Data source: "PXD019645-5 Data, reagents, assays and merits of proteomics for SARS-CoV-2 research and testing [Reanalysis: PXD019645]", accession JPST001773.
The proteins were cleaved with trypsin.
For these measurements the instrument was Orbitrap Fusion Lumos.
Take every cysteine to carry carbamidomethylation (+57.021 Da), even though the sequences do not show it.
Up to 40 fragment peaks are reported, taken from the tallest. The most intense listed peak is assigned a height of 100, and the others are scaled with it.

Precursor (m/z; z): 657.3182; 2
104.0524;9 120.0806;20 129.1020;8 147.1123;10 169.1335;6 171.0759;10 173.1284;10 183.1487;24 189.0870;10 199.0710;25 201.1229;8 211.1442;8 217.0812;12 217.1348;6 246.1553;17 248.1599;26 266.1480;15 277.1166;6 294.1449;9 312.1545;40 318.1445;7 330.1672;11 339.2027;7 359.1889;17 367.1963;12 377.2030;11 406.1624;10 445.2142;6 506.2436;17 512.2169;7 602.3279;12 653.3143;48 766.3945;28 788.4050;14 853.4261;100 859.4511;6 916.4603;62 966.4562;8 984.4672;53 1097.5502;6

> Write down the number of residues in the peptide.
The peptide is 11 residues long.

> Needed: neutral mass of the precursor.
Neutral mass = 2 × (m/z − 1.00728) = 1312.622 Da.

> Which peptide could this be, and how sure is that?
ESLMSLFEETK (near certain)

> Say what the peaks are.
147.11 [y1], 248.16 [y2], 377.20 [y3], 506.24 [y4], 653.31 [y5], 766.39 [y6], 853.43 [y7], 984.47 [y8], 1097.55 [y9], 217.08 [b2], 330.17 [b3], 129.10 [y1-H2O], 359.19 [y3-H2O], 966.46 [y8-H2O], 199.07 [b2-H2O], 312.15 [b3-H2O], 189.09 [a2], 173.13 [internal-SL-CO], 201.12 [internal-SL], 277.12 [internal-FE], 406.16 [internal-FEE], 104.05 [imm M], 120.08 [imm F]